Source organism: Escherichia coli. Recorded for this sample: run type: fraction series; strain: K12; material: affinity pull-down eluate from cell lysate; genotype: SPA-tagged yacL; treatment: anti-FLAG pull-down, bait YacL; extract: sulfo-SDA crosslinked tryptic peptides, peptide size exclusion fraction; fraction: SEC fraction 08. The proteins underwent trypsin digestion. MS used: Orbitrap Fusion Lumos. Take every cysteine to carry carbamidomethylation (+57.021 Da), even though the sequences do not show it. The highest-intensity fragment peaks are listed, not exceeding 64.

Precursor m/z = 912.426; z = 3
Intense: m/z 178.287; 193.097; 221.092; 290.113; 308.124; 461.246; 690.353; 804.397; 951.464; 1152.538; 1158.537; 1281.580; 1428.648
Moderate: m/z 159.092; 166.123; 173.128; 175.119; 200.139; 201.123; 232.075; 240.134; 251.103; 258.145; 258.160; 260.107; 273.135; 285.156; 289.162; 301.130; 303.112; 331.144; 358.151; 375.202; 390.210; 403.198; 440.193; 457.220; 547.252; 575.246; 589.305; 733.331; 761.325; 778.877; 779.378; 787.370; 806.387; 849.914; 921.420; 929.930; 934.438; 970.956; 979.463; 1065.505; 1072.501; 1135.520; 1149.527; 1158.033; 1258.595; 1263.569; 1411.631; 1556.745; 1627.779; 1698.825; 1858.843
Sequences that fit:
- GYSLGNWVCAAKFESNFNTQATNR 0.99
Chemical formula: C119H175N35O38S | Intensity explained: 91% | Cleavages seen: 21 of 23 | Source protein: Lysozyme C (LYZ, P00698) | Residues: 40-63 | Organism: Gallus gallus | Residues the ladder does not order: G1-Y2, G5-N6
Fragment annotation: 159.09 = imm(W) | 173.13 = internal SL-CO | 175.12 = y(1) | 193.10 = a(2) | 200.14 = internal AK | 201.12 = internal SL | 221.09 = b(2) | 232.08 = internal CA | 240.13 = internal SLG-H2O | 251.10 = internal YS | 258.15 = internal SLG | 260.11 = internal VC | 273.14 = internal NW-CO | 285.16 = internal LGN | 289.16 = y(2) | 290.11 = b(3)-H2O | 301.13 = internal NW | 303.11 = internal CAA | 308.12 = b(3) | 331.14 = internal VCA | 358.15 = internal GNW | 390.21 = y(3) | 403.20 = b(4)-H2O | 457.22 = internal GNWV | 461.25 = y(4) | 575.25 = b(6)-NH3 | 589.31 = y(5) | 690.35 = y(6) | 761.33 = b(7)-NH3 | 778.88 = y(13) 2+ | 779.38 = y(13) 2+ iso1 | 787.37 = y(7)-NH3 | 804.40 = y(7) | 849.91 = y(15) 2+ | 921.42 = y(16)-NH3 2+ | 929.93 = y(16) 2+ | 934.44 = y(8)-NH3 | 951.46 = y(8) | 970.96 = y(17)-NH3 2+ | 979.46 = y(17) 2+ | 1065.51 = y(9) | 1072.50 = y(18) 2+ | 1135.52 = y(10)-NH3 | 1149.53 = y(20)-NH3 2+ | 1152.54 = y(10) | 1158.03 = y(20) 2+ | 1158.54 = y(20) 2+ iso1 | 1263.57 = y(11)-H2O | 1281.58 = y(11) | 1411.63 = y(12)-NH3 | 1428.65 = y(12) | 1556.75 = y(13) | 1627.78 = y(14) | 1698.83 = y(15) | 1858.84 = y(16)